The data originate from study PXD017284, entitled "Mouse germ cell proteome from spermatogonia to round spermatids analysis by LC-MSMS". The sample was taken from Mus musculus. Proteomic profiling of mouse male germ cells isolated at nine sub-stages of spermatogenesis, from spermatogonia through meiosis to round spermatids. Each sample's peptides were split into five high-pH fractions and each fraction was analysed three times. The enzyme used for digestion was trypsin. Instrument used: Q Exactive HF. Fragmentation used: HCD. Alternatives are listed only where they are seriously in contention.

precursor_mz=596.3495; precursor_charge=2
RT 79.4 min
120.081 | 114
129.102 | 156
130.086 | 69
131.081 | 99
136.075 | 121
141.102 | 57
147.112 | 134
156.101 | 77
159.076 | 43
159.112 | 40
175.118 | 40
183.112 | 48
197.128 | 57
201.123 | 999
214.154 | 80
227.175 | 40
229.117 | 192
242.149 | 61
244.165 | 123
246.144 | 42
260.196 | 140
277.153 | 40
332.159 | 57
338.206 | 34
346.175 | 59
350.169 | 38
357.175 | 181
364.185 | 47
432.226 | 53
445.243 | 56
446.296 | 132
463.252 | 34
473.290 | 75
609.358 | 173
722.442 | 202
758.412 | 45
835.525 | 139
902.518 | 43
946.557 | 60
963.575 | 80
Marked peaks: 147.11 [y1], 260.20 [y2], 446.30 [y4], 609.36 [y5], 722.44 [y6], 835.53 [y7], 963.58 [y8], 229.12 [b2], 357.18 [b3], 129.10 [y1-H2O], 130.09 [y1-NH3], 946.56 [y8-NH3], 473.29 [y8-H2O 2+], 201.12 [a2], 214.15 [int. IQ-CO], 227.18 [int. IL], 242.15 [int. IQ], 277.15 [int. LY], 332.16 [int. YSV-H2O], 346.18 [int. LYS-H2O], 350.17 [int. YSV], 364.19 [int. LYS], 463.25 [int. LYSV], 136.08 [imm Y]
Peptide: DIQILYSVLK 0.99
Chemical formula: C56H94N12O16
Calculated mass: 1190.6911 Da
Share of listed intensity explained: 77%
Protein match: BEN domain containing 2 (Bend2, A0A140LIQ5)
Measured neutral mass: 1190.684 Da
Residues whose order the peaks leave open: D1-I2, S7-V8